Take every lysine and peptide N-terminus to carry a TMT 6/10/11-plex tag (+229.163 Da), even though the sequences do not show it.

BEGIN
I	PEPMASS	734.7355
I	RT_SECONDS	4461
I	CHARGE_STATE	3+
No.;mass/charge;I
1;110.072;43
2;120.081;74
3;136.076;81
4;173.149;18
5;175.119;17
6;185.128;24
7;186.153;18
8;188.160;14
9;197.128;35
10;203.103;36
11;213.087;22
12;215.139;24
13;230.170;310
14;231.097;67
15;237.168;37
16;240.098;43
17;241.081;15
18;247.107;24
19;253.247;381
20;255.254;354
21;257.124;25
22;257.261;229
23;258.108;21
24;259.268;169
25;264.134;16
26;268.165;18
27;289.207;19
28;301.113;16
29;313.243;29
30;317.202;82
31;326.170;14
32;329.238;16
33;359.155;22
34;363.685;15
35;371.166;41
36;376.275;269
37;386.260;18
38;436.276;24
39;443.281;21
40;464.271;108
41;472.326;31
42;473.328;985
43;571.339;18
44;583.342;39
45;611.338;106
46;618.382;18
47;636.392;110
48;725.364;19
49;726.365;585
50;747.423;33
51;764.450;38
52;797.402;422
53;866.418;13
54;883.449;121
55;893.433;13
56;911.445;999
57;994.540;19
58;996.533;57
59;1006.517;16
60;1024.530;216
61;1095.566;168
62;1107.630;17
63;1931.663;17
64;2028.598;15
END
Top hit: SFFDANLALTEQYPK - 99%
Modified residues: only the fixed ones; Theoretical neutral mass: 2201.1774 Da; Precursor mass error: +3.3 ppm; Bonds covered: 13 of 14; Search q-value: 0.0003; Source protein: Glucose-1-phosphate adenylyltransferase (KIW84_050524, A0A9D4WIQ9); Protein positions: 357-371; Neutral mass: 2201.185 Da
Annotation: Imm-F = 120.081, Imm-Y = 136.076, LA internal = 185.128, LT-18 internal = 197.128, TE-28 internal = 203.103, TE-18 internal = 213.087, LT internal = 215.139, intact tag = 230.170, TE internal = 231.097, y2^2+ = 237.168, EQ-18 internal = 240.098, EQ internal = 258.108, a1 = 289.207, DAN internal = 301.113, b1 = 317.202, TEQ internal = 359.155, y1 = 376.275, a2 = 436.276, b2 = 464.271, y2 = 473.328, a3 = 583.342, b3 = 611.338, y3-18 = 618.382, y3 = 636.392, b4 = 726.365, y4-17 = 747.423, y4 = 764.450, b5 = 797.402, a6 = 883.449, b6-18 = 893.433, b6 = 911.445, y6 = 994.540, a7 = 996.533, b7-18 = 1006.517, b7 = 1024.530, b8 = 1095.566, y7 = 1107.630

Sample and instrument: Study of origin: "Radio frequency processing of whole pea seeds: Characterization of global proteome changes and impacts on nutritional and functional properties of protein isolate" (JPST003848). The sample was taken from Lathyrus oleraceus subsp. oleraceus. Sample conditions: material: seed protein isolate. Proteins were subjected to digestion with trypsin. Data were collected on Q Exactive.